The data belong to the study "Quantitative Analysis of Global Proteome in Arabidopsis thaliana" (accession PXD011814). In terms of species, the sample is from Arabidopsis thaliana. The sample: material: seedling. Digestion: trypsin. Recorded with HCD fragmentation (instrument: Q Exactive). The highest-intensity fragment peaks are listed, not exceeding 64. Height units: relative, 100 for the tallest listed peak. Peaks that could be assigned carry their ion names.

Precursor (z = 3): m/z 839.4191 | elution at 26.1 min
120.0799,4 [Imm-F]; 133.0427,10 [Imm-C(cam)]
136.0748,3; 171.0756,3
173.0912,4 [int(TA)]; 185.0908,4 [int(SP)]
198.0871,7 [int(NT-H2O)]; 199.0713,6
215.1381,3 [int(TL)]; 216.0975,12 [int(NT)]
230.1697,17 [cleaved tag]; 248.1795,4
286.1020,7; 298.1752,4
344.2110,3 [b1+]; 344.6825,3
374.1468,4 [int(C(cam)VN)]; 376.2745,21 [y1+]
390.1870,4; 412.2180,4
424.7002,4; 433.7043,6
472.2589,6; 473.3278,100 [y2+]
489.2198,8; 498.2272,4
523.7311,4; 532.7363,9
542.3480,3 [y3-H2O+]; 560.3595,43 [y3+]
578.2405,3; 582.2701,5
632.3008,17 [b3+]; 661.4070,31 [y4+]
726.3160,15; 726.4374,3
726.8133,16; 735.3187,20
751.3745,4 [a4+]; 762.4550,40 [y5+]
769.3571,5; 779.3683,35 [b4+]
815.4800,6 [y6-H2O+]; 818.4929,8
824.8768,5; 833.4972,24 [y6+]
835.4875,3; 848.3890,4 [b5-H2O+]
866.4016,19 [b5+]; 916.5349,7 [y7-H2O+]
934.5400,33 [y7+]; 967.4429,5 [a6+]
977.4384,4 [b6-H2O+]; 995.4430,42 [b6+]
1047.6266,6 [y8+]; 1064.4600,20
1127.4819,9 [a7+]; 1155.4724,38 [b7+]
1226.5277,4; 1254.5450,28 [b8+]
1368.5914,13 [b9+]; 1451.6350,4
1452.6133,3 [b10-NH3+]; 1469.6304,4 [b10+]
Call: (tmt)-NQC(cam)FSEC(cam)VNTLTATTSPK(tmt)
Confidence in the match: very high, 99%
Mods: a TMT 6/10/11-plex tag on the N-terminus, carbamidomethylation on C3, carbamidomethylation on C7 and a TMT 6/10/11-plex tag on K18; Precursor mass error: -3.9 ppm; Explained intensity: 76%; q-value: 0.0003; Residues whose order the peaks leave open: Q2-C3